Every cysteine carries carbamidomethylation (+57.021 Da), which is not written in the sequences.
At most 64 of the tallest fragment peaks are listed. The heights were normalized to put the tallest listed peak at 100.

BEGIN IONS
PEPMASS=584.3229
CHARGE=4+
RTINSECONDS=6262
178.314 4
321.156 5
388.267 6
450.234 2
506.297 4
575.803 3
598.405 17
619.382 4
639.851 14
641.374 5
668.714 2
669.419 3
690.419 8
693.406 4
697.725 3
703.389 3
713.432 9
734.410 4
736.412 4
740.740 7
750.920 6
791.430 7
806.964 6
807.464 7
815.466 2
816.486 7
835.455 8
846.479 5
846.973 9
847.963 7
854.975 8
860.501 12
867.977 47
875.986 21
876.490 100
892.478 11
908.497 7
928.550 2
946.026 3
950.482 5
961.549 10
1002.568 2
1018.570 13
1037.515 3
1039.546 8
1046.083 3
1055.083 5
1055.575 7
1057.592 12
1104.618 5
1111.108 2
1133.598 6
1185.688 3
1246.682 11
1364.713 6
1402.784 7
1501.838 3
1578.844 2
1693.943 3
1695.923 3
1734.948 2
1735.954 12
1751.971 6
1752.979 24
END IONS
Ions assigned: 639.851: c12^2, 1057.592: z9, 835.455: c8, 847.963: z15^2, 740.740: c20^3, 750.920: z13^2, 641.374: c6, 950.482: c9, 736.412: z20^3, 693.406: z12^2, 697.725: c19^3, 575.803: c11^2, 1037.515: c10, 703.389: y6, 1185.688: z10, 946.026: c17^2, 1046.083: c19^2, 1695.923: z15+H, 1501.838: z13+H, 668.714: c18^3, 450.234: b5-H2O, 815.466: z7, 928.550: z8, 1002.568: c18^2
Suggested sequence: [Gln->pyro-Glu]-QVTVGRHGDSLKEIKIEISEL
ID confidence: near certain, 99%
Modified residues: cyclisation to pyroglutamate on the N-terminus
Theoretical neutral mass: 2333.2591 Da
Precursor mass error: +1.5 ppm
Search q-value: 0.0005

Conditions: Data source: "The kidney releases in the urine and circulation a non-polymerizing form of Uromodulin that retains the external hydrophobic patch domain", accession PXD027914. Origin (species): Homo sapiens. The protease used was chymotrypsin. Ion dissociation was performed by EThcD.